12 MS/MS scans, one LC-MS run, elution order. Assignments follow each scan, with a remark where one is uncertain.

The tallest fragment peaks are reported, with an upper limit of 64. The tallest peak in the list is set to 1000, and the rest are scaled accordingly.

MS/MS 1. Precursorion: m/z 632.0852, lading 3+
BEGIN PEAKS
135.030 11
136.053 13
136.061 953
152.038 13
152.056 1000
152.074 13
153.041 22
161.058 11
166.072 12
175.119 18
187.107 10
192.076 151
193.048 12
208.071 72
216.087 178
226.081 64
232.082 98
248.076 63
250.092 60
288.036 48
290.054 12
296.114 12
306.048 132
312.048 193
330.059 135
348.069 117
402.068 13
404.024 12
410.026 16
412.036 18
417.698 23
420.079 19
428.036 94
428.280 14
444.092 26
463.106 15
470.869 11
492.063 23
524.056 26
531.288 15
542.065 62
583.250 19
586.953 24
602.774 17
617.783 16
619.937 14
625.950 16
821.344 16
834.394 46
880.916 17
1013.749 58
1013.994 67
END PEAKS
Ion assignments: no ion series assigned
Suggested sequence: unassigned

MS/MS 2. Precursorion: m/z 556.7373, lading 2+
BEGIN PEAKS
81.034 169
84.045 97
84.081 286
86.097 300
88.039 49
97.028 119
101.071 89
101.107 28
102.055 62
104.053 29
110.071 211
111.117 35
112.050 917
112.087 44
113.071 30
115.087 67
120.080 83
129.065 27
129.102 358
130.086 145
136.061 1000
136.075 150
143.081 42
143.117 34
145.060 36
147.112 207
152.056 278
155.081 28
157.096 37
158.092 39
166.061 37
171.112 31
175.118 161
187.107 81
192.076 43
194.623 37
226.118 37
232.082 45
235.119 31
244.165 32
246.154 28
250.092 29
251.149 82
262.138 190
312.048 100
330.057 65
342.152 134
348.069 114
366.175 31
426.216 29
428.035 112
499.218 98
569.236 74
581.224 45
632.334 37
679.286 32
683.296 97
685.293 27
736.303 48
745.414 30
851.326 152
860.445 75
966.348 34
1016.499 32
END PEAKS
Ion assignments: 147.112 (y1 +K), 262.138 (y2 +D), 499.218 (y8++), 679.286 (b5), 736.303 (b6 +G), 851.326 (b7 +D), 966.348 (b8 +D), 129.102 (y1-H2O), 130.086 (y1-NH3), 88.039 (a1), 84.045 (imm E-H2O), 84.081 (imm K-NH3), 101.107 (imm K), 102.055 (imm E), 104.053 (imm M), 112.087 (imm R-NH3), 120.080 (imm F)
Suggested sequence: DMRFEGDDK (probable)
Calculated mass: 1111.4604 Da
Backbone bonds with an ion: 5 of 8
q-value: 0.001
Organism: Caulobacter vibrioides
Order not fixed by the main ion series: M2-E5

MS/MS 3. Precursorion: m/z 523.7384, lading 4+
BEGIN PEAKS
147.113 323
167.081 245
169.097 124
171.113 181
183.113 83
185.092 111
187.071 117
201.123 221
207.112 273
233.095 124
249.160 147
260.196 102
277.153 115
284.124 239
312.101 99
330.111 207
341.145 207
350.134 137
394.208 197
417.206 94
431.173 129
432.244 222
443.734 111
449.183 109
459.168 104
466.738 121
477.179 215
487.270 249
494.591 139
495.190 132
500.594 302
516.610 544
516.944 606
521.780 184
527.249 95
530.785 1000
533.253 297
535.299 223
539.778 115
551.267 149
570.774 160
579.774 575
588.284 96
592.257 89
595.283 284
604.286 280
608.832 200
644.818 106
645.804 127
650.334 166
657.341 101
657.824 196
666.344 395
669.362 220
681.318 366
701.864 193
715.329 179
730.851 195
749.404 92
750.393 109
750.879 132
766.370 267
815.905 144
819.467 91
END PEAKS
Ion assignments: 147.113 (y1 +K), 535.299 (y5), 579.774 (y11++), 657.824 (y13++ +GV), 715.329 (y14++ +D), 533.253 (y16+++ +PA), 495.190 (b4), 487.270 (y10-H3PO4++), 527.249 (y10-H2O++), 530.785 (y11-H3PO4++), 570.774 (y11-H2O++), 608.832 (y13-H3PO4++), 666.344 (y14-H3PO4++), 701.864 (y15-H3PO4++), 750.393 (y16-H3PO4++), 330.111 (b3-H2O), 477.179 (b4-H2O), 233.095 (a2), 284.124 (int(PAD)), 341.145 (int(PADG))
Suggested sequence: EMSFPADGVSGAT[Phospho]RAPGPHK (possible); alternatively EMSFPADGVS[Phospho]GATRAPGPHK (unlikely)
Organism: Caulobacter vibrioides

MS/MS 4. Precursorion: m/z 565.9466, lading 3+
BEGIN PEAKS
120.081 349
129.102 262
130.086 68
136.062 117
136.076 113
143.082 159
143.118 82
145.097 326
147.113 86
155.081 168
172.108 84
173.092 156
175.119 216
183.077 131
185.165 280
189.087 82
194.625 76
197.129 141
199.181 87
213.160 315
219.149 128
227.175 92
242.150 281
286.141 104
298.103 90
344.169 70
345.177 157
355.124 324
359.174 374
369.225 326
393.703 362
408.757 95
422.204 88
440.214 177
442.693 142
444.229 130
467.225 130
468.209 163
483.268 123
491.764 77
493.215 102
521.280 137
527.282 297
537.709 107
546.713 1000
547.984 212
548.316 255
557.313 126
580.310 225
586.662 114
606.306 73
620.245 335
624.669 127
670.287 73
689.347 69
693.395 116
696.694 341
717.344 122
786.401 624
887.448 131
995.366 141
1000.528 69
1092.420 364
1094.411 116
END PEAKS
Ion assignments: 175.119 (y1 +R), 369.225 (y3 +PP), 483.268 (y4 +N), 442.693 (y7++ +PS[Phospho]H), 493.215 (y8++ +T), 606.306 (y10++ +LL), 689.347 (y6-H3PO4), 345.177 (y6-H3PO4++), 786.401 (y7-H3PO4), 393.703 (y7-H3PO4++), 887.448 (y8-H3PO4), 444.229 (y8-H3PO4++), 1000.528 (y9-H3PO4), 557.313 (y10-H3PO4++), 183.077 (b2-NH3), 298.103 (b3-NH3), 355.124 (b4-NH3), 467.225 (b5-H2O), 468.209 (b5-NH3), 580.310 (b6-H2O), 693.395 (b7-H2O), 172.108 (a2), 286.141 (int(DGL))
Suggested sequence: QADGLLLTPS[Phospho]HNPPR (confident)
Calculated mass: 1694.8141 Da
Backbone bonds with an ion: 6 of 14
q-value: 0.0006
Organism: Caulobacter vibrioides
Order not fixed by the main ion series: Q1-L5, P9-H11

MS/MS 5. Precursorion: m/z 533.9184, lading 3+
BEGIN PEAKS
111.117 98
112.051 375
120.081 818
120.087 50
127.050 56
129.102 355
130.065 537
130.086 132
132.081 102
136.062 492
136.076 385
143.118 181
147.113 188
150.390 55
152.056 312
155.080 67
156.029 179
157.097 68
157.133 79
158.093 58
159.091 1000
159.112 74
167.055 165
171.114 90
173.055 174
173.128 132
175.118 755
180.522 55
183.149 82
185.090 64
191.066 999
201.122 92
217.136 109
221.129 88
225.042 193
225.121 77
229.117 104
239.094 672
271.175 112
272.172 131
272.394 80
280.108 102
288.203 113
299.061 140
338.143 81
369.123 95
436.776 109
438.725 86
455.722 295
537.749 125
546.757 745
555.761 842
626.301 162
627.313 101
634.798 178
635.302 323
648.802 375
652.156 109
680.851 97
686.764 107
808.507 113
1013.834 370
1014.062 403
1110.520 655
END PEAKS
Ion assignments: 191.066 (y2 +DG), 338.143 (b3 +EAH), 1110.520 (b10), 555.761 (b10++), 648.802 (b11++ +W), 173.055 (y2-H2O), 546.757 (b10-H2O++), 159.091 (imm W)
Suggested sequence: EAHTREGLTDWIDG (likely)

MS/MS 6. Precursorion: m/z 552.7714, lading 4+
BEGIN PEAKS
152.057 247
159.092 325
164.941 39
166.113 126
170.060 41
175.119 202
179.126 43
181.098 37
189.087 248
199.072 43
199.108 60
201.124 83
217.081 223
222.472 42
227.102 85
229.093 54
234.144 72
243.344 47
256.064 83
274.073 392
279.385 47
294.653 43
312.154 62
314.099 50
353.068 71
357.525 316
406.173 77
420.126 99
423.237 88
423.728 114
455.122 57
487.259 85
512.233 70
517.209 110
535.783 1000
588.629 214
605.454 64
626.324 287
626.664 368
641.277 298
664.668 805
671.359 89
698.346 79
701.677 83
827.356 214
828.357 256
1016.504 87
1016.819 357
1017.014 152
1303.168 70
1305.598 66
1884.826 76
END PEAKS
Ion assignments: 175.119 (y1 +R), 166.113 (y2++ +R), 487.259 (y8++), 535.783 (y9++ +P), 357.525 (y9+++), 588.629 (y14+++), 626.324 (y15+++ +L), 664.668 (y16+++ +D), 698.346 (y17+++ +T), 217.081 (b2 +DT), 199.072 (b2-H2O), 314.099 (b3-H2O), 827.356 (b7-NH3), 189.087 (a2), 199.108 (int(PE-CO)), 227.102 (int(PE)), 626.664 (y15+++ isotope)
Suggested sequence: DTDLQRDFFPEIAEAERR (probable)
Calculated mass: 2207.0607 Da
Backbone bonds with an ion: 8 of 17
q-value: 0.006
Organism: Caulobacter vibrioides
Order not fixed by the main ion series: Q5-F9, E11-E16

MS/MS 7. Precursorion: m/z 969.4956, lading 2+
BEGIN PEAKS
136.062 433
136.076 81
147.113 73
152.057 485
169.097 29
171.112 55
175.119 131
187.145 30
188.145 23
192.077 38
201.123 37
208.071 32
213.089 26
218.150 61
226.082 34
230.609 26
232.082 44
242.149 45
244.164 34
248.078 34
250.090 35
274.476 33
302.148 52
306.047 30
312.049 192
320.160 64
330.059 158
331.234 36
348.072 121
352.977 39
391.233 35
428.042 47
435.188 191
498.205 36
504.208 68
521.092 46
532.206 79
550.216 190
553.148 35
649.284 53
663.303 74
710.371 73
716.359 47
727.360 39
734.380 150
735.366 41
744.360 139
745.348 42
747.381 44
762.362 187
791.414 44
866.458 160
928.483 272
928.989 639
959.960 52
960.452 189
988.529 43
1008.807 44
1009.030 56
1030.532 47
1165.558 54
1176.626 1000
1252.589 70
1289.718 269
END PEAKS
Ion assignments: no ion series assigned
Suggested sequence: no reliable match

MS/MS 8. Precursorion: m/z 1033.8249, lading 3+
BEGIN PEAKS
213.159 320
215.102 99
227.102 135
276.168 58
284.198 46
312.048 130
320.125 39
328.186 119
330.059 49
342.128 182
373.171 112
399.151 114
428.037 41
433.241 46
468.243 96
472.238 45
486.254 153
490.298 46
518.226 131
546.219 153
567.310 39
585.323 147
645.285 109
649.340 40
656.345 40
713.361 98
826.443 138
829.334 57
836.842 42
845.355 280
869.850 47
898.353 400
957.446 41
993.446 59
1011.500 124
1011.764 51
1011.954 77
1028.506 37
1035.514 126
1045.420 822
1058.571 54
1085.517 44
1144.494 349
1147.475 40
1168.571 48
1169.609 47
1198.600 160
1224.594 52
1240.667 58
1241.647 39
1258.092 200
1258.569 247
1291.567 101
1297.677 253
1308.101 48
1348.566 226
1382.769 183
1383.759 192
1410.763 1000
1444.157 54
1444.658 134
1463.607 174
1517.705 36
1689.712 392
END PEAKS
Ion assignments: no ion series assigned
Suggested sequence: unidentified

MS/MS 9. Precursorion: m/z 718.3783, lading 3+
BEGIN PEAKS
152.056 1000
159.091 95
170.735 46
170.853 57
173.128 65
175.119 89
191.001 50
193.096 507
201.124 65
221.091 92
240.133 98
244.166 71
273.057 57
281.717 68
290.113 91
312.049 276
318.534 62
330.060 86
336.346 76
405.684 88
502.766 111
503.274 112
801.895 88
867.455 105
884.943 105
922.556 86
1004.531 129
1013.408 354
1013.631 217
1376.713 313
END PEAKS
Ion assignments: no ion series assigned
Suggested sequence: unidentified

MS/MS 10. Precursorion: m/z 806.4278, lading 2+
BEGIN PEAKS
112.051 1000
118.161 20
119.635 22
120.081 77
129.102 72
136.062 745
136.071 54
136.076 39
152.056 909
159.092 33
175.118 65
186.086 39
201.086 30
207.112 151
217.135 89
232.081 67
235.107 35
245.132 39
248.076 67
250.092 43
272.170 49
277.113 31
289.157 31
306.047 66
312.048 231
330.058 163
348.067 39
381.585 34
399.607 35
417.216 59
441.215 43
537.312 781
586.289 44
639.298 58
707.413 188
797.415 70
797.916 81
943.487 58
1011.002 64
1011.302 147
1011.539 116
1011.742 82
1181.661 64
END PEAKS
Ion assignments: no ion series assigned
Suggested sequence: unassigned

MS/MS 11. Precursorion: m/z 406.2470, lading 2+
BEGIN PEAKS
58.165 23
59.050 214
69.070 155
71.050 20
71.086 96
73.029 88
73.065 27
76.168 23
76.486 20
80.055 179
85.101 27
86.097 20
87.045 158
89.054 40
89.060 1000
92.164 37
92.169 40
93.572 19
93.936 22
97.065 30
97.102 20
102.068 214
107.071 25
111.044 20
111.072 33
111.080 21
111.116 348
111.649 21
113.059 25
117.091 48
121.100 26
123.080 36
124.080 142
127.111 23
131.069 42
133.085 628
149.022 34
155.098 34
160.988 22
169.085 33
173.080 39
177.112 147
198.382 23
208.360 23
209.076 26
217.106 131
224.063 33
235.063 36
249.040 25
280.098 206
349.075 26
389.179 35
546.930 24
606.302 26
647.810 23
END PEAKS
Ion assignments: no ion series assigned
Suggested sequence: no reliable match

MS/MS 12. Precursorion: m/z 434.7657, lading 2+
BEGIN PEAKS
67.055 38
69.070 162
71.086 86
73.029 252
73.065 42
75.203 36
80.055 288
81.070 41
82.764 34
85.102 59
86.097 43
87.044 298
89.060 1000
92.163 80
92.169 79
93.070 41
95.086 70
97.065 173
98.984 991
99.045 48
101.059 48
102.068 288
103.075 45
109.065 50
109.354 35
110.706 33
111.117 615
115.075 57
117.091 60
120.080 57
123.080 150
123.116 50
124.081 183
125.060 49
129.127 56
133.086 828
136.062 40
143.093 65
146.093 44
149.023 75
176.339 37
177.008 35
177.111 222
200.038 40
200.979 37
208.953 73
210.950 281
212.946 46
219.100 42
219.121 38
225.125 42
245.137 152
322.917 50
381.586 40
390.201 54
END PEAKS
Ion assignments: no ion series assigned
Suggested sequence: none found

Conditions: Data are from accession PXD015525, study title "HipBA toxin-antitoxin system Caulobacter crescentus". The sample was obtained from Caulobacter vibrioides NA1000. The study examines three hipBA toxin-antitoxin modules in Caulobacter crescentus and their role in antibiotic persistence and phosphorylation of aminoacyl-tRNA synthetases. These runs are an initial phosphoproteome of unstressed wild-type NA1000 in exponential growth, analysed as strong cation exchange fractions enriched for phosphopeptides. The sample: strain: NA1000; material: cells; genotype: wild type; time: exponential phase; medium: PYE; extract: SCX fraction, IMAC phosphopeptide enrichment. The enzyme used for digestion was trypsin. Note that the data were acquired on Q Exactive with HCD fragmentation.